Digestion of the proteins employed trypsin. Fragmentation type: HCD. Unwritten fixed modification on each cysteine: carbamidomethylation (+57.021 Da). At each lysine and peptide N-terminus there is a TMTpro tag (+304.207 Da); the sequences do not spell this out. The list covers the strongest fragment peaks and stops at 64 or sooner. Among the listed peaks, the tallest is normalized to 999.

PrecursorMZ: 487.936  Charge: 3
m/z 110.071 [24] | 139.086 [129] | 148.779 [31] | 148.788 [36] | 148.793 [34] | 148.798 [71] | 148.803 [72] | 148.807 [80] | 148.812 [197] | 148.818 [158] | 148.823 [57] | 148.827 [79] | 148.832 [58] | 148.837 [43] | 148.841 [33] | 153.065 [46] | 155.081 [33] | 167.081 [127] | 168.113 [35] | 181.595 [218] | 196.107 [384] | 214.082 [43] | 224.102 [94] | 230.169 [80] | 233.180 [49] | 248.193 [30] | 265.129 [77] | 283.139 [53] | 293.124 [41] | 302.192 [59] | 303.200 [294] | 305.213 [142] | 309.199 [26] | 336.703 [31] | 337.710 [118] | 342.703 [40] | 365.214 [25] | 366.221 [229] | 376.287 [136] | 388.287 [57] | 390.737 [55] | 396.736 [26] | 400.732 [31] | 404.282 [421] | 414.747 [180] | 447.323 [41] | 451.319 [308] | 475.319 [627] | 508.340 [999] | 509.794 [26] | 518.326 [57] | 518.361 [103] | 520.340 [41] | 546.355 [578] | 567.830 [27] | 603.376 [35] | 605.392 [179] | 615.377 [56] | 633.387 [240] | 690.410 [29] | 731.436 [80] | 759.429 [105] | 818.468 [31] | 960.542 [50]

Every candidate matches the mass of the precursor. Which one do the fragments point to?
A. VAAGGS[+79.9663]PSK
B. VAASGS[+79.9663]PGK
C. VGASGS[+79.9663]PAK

B (VAASGS[+79.9663]PGK).

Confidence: confident, 99%
Marked peaks: 155.081 (int(PG)); 303.200 (y(3)++); 305.213 (intact tag); 337.710 (y(4)-H3PO4++); 366.221 (y(5)-H3PO4++); 376.287 (a(1)+); 404.282 (b(1)+); 447.323 (a(2)+); 451.319 (y(1)+); 475.319 (b(2)+); 508.340 (y(2)+); 518.361 (a(3)+); 546.355 (b(3)+); 605.392 (y(3)+); 615.377 (b(4)-H2O+); 633.387 (b(4)+); 690.410 (b(5)+); 731.436 (y(5)-H3PO4+); 759.429 (b(6)-H3PO4+); 818.468 (y(6)-H3PO4+); 960.542 (y(8)-H3PO4+)